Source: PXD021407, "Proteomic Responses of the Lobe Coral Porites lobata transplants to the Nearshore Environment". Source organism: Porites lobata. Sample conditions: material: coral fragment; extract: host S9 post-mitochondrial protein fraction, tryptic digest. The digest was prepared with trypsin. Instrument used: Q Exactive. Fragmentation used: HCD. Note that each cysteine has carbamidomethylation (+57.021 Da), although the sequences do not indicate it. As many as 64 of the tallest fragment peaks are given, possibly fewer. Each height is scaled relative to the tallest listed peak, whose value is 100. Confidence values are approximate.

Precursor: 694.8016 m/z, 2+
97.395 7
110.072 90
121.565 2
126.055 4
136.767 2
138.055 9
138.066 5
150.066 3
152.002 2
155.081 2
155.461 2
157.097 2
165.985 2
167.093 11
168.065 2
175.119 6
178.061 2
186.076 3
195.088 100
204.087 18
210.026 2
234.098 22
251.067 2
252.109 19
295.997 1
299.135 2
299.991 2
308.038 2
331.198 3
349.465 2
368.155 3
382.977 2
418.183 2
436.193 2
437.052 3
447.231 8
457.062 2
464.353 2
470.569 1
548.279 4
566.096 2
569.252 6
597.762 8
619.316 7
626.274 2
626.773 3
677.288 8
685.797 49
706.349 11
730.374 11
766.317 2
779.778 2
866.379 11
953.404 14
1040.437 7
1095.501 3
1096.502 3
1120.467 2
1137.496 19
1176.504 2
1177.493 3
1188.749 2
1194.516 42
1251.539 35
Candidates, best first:
1. HGGPSSCSATGTNR (99%)
Mods: only the fixed ones
Chemical formula: C52H85N21O22S
Theoretical neutral mass: 1387.5899 Da
Intensity explained: 80%
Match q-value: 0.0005
Source protein: Protease 1 (P15636)
Residues: 415-428
Protein's organism: Achromobacter lyticus
Order taken from the database: G11-N13
Fragment assignments: [(110.072, "imm(H)"), (155.081, "internal GP"), (167.093, "a2"), (175.119, "y1"), (195.088, "b2"), (234.098, "b3-H2O"), (252.109, "b3"), (299.135, "internal GGPS"), (418.183, "b5-H2O"), (436.193, "b5"), (447.231, "y4"), (548.279, "y5"), (569.252, "y11 2+"), (597.762, "y12 2+"), (619.316, "y6"), (626.274, "y13 2+"), (685.797, "p-H2O 2+"), (706.349, "y7"), (866.379, "y8"), (953.404, "y9"), (1040.437, "y10"), (1120.467, "y11-NH3"), (1137.496, "y11"), (1176.504, "y12-H2O"), (1177.493, "y12-NH3"), (1194.516, "y12"), (1251.539, "y13")]